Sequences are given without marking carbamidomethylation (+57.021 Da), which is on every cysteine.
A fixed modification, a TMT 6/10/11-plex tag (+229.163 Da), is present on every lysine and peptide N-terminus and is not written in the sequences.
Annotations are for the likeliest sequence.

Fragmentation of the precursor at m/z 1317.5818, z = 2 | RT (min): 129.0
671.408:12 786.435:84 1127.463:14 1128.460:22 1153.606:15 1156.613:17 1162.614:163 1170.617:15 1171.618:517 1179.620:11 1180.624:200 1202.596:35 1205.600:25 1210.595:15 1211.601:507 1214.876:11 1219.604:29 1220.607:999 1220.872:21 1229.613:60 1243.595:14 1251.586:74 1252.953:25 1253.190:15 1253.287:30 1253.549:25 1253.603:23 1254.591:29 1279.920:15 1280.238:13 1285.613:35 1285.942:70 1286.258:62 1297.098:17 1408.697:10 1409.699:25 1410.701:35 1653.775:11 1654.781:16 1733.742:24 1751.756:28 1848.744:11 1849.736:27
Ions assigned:
m/z 1848.744: y12
m/z 671.408: b4
m/z 786.435: b5 +D
m/z 1409.699: y9-H2O
m/z 1410.701: y9-H2O 13C
Top hit: WAAIDS[Phospho]SS[Phospho]S[Phospho]EEEERVIK
Chance of being right: 20%
Also possible: WAAIDS[Phospho]S[Phospho]SS[Phospho]EEEERVIK, probability 15%; WAAIDS[Phospho]S[Phospho]S[Phospho]SEEEERVIK, probability 10%
Precursor neutral mass: 2633.149 Da

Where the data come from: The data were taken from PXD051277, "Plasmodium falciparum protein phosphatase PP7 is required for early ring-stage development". Sample source (organism): Plasmodium falciparum 3D7. Sample conditions: strain: 3D7 DiCre PP7-HA:loxP; material: schizonts (saponin-lysed parasite pellet); medium: RPMI 1640 with Albumax II in human erythrocytes; extract: SMOAC phosphopeptide enrichment, basic reversed-phase fractionation; tmt channels: vehicle (DMSO) vs rapamycin-induced PP7 disruption, 5 each; fraction: fraction 4. The peptides result from digestion with trypsin. Instrument used: Orbitrap Eclipse. Fragmentation used: CID.